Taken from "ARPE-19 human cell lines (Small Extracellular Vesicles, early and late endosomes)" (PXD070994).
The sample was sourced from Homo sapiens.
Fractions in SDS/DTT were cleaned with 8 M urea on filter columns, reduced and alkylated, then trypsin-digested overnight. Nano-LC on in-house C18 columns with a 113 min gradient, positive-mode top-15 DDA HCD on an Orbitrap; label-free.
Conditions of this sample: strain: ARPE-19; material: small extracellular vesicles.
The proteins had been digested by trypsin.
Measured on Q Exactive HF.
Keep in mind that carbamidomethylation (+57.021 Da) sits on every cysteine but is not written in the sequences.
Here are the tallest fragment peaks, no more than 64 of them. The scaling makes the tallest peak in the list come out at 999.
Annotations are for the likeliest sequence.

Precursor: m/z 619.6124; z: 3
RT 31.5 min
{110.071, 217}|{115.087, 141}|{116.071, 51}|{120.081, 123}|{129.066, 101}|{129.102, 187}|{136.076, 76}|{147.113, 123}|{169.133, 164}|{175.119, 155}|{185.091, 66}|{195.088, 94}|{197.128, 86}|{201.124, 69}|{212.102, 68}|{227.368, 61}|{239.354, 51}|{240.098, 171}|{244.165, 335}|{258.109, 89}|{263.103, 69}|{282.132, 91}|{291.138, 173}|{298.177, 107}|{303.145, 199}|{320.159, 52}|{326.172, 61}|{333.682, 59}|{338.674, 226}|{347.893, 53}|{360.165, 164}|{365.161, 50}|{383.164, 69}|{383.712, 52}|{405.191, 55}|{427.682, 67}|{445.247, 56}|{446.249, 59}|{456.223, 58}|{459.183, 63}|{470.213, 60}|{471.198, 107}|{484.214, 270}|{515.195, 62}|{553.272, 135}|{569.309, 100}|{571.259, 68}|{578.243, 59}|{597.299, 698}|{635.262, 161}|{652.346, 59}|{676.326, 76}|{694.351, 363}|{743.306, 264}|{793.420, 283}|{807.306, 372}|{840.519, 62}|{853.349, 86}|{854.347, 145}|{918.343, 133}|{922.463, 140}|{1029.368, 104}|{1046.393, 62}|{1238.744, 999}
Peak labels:
303.145 → y2
360.165 → y3
635.262 → y5
807.306 → y7
383.164 → b4
484.214 → b5
597.299 → b6
694.351 → b7
793.420 → b8
922.463 → b9
470.213 → y4-H2O
471.198 → y4-NH3
571.259 → y5-CH4SO
743.306 → y7-CH4SO
918.343 → y8-NH3
459.183 → y8-H2O²⁺
1046.393 → y9-H2O
365.161 → b4-H2O
338.674 → b7-H2O²⁺
456.223 → a5
169.133 → internal-PV-CO
195.088 → internal-GH
197.128 → internal-PV
240.098 → internal-EQ-H2O
258.109 → internal-EQ
326.172 → internal-PVE
110.071 → imm H
120.081 → imm F
Assignment: SGTHTLPVEQGDM[+15.9949]QGHF
Assignment confidence: 99%
PTMs: oxidation on M13; Precursor error: -0.3 ppm; Intensity explained: 53%; Protein's organism: Bos taurus; Neutral mass: 1855.815 Da; Termini: one end was not made by the enzyme